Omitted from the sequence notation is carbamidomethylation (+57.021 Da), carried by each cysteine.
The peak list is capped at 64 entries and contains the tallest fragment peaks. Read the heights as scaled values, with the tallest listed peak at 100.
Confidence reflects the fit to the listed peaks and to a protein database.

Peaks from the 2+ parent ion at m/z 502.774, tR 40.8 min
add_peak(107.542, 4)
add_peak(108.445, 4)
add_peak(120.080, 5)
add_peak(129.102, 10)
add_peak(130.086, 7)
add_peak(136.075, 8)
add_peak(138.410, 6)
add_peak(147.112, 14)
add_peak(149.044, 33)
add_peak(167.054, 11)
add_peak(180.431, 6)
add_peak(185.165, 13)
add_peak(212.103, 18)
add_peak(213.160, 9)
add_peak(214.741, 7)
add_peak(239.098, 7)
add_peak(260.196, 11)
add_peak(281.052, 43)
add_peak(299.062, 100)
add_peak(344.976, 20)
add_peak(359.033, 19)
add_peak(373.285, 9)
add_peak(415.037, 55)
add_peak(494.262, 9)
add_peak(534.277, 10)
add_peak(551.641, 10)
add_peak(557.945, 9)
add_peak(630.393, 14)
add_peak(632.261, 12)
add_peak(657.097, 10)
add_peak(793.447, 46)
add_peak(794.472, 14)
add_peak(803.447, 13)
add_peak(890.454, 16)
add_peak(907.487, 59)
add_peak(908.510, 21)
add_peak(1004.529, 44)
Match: PNYEQLLK (firm)
Mods: none | Intensity explained: 31% | Bond coverage: 5 of 7 | Protein's organism: Drosophila melanogaster | Neutral mass: 1003.533 Da | Residues the ladder does not order: Y3-Q5
Ions assigned: 147.112 y1; 260.196 y2; 373.285 y3; 793.447 y6; 907.487 y7; 212.103 b2; 632.261 b5; 129.102 y1-H2O; 130.086 y1-NH3; 890.454 y7-NH3; 494.262 prec-NH3²⁺; 136.075 imm. Y

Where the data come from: The sample under study is from Drosophila melanogaster. S2 nuclear extract immunoprecipitated with antibody-coupled protein A Sepharose, SDS elution, TCA precipitation, SDC reduction/alkylation, trypsin digestion, SDB-RPS StageTip cleanup; nanoLC C18 reverse phase, Orbitrap Fusion Lumos, DDA with HCD. Recorded for this sample: strain: S2 cells; material: nuclear extract; extract: immunoprecipitation eluate. Protein cleavage by trypsin. The spectra were recorded on Orbitrap Fusion Lumos.